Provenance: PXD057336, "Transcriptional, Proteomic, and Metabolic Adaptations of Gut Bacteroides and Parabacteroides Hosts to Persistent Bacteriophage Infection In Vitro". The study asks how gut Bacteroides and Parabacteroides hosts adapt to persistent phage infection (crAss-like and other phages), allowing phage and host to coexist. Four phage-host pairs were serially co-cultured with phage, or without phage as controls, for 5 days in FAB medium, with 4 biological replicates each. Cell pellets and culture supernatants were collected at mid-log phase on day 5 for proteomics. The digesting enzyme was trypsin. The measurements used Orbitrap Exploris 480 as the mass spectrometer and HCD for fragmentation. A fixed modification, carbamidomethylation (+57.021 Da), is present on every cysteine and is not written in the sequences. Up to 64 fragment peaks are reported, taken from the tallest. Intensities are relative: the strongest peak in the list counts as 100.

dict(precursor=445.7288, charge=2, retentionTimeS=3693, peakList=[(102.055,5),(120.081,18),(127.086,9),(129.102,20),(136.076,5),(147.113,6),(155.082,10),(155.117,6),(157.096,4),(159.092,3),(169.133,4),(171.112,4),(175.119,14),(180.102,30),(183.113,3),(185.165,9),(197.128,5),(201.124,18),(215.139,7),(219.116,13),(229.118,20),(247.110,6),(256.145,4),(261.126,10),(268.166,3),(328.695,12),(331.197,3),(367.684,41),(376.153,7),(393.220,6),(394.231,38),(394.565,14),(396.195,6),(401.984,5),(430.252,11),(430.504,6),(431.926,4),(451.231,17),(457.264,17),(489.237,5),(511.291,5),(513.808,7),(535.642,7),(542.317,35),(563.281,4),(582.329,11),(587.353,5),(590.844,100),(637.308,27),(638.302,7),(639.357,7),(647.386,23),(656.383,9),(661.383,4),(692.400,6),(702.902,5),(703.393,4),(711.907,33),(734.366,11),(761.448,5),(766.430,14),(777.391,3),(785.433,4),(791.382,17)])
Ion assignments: 175.119 is y1 +R; 451.231 is y3 +FE; 637.308 is y4 +W; 734.366 is y5 +P; 367.684 is y5^2+; 791.382 is y6 +G; 396.195 is y6^2+; 157.096 is b2 +VG; 129.102 is a2; 102.055 is imm(E); 120.081 is imm(F); 159.092 is imm(W)
Matches:
* VGPWFER - 0.99
Modified residues: none | Elemental formula: C43H59N11O10 | Monoisotopic mass: 889.4446 Da | Precursor error: -1.8 ppm | Matched intensity: 23% | Backbone bonds with an ion: 5 of 6 | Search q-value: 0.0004 | Species: Bacteroides intestinalis | Measured neutral mass: 889.443 Da